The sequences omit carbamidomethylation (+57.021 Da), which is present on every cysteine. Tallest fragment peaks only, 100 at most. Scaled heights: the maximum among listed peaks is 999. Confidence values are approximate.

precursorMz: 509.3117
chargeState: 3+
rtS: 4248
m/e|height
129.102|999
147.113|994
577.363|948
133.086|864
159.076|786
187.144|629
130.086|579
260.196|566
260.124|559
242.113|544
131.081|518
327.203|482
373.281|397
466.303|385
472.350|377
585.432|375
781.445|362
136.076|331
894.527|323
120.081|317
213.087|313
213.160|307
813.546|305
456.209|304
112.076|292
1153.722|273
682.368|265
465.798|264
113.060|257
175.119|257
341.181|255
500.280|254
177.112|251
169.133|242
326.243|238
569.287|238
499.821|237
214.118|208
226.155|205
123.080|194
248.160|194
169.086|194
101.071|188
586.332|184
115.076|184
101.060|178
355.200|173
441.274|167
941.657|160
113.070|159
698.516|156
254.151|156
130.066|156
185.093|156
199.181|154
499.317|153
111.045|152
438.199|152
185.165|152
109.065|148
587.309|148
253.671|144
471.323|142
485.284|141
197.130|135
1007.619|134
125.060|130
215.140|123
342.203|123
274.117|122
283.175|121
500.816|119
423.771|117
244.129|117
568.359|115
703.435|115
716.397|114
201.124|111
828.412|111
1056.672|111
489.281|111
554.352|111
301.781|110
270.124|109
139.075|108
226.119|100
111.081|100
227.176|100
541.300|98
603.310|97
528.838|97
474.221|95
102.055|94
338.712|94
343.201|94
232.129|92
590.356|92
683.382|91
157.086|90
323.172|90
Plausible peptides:
#1 TGTIPDKDILVLIK | 99%
Calculated mass: 1524.9127 Da | Mass error: +0.4 ppm | Intensity explained: 45% | Cleavages seen: 12 of 13 | Species: Arabidopsis thaliana | Precursor neutral mass: 1524.913 Da | Order taken from the database: T1-G2
What each peak is: y1-18 = 129.102; y1-17 = 130.086; a2 = 131.081; y1 = 147.113; b2 = 159.076; y3^2 = 187.144; a3 = 232.129; b3-18 = 242.113; b3 = 260.124; y2 = 260.196; internal-ILV = 326.243; internal-PDK = 341.181; internal-DIL = 342.203; b4-18 = 355.200; y3 = 373.281; internal-DILV = 441.274; internal-PDKD = 456.209; y8^2 = 471.323; y4 = 472.350; y9^2 = 528.838; y10-18^2 = 568.359; y10^2 = 577.363; y5 = 585.432; y6 = 698.516; y7 = 813.546; b8 = 828.412; y9 = 1056.672; y10 = 1153.722

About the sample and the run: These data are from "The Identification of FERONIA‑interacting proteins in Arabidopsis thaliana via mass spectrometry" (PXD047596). Taxon: Arabidopsis thaliana. The digestion used trypsin. For these measurements the instrument was Q Exactive HF-X and fragmentation was done by HCD.